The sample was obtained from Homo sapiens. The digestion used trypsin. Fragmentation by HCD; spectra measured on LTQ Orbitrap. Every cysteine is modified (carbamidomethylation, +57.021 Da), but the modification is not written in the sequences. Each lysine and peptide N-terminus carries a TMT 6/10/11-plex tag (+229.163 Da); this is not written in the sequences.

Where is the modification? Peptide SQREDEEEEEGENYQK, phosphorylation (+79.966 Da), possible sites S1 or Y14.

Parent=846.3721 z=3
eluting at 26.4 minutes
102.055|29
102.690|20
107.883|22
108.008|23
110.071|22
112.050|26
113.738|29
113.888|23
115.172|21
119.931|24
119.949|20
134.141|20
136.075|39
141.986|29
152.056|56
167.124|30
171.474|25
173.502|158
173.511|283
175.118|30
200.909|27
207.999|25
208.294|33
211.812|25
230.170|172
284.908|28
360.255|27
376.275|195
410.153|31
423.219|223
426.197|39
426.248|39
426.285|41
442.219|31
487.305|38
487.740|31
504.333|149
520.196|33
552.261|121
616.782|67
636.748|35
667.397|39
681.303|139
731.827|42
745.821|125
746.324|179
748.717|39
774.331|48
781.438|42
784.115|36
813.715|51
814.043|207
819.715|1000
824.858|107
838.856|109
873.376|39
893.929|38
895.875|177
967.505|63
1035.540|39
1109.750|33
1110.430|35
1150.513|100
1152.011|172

Putting the modification on Y14 matches b5++ at 423.219, b9++ at 681.303 and b13++ at 895.875; putting it on S1 does not. The answer is Y14, corresponding to SQREDEEEEEGENY(ph)QK.

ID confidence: 99%
Fragment assignments:
376.275,y1
504.333,y2
423.219,b5++
487.740,b6++
552.261,b7++
616.782,b8++
681.303,b9++
745.821,b10++
774.331,b11++
838.856,b12++
895.875,b13++
487.305,y2-NH3
813.715,prec-H3PO4+++
102.055,immonium E
136.075,immonium Y
230.170,tag ion
746.324,b10++ 13C